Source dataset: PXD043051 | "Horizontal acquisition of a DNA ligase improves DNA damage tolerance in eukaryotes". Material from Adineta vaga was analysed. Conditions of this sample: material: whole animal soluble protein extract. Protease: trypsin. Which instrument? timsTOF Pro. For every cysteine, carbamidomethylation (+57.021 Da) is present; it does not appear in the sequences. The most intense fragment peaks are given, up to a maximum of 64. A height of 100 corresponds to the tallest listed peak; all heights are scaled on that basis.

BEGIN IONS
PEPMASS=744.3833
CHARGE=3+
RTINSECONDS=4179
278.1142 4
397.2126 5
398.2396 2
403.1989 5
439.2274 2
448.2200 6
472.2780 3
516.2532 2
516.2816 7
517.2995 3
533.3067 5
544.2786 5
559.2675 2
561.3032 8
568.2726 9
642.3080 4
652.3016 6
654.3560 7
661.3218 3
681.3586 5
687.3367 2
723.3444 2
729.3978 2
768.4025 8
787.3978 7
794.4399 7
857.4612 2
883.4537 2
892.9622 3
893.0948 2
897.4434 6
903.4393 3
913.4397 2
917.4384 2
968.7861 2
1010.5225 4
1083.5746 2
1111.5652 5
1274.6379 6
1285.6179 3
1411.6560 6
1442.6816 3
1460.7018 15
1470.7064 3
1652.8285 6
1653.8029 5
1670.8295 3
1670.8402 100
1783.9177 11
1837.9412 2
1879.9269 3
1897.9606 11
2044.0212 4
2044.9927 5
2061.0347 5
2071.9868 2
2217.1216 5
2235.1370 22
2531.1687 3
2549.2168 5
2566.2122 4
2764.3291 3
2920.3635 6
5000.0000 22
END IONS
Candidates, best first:
#1 GLYNLPLGEYTIENHGAELK	99%
Formula: C101H155N25O32; Calculated monoisotopic mass: 2230.1270 Da; Precursor mass error: +0.5 ppm; Backbone bonds with an ion: 13 of 19; Source protein: Uncharacterized protein (EDS130_LOCUS24580, A0A814V8F8); Residues: 39-58; Measured neutral mass: 2230.128 Da
What each peak is: 278.11 YN internal, 448.22 b4, 517.30 y5, 533.31 a5, 544.28 b5-NH3, 561.30 b5, 654.36 y6, 661.32 PLGEYT internal, 768.40 y7, 787.40 y14²⁺, 883.45 y16-H2O²⁺, 897.44 y8, 913.44 b17-NH3²⁺, 1010.52 y9, 1111.57 y10, 1274.64 y11, 1442.68 y13-H2O, 1460.70 y13, 1652.83 y15-H2O, 1653.80 y15-NH3, 1670.84 y15, 1783.92 y16, 1897.96 y17, 2044.02 y18-NH3, 2061.03 y18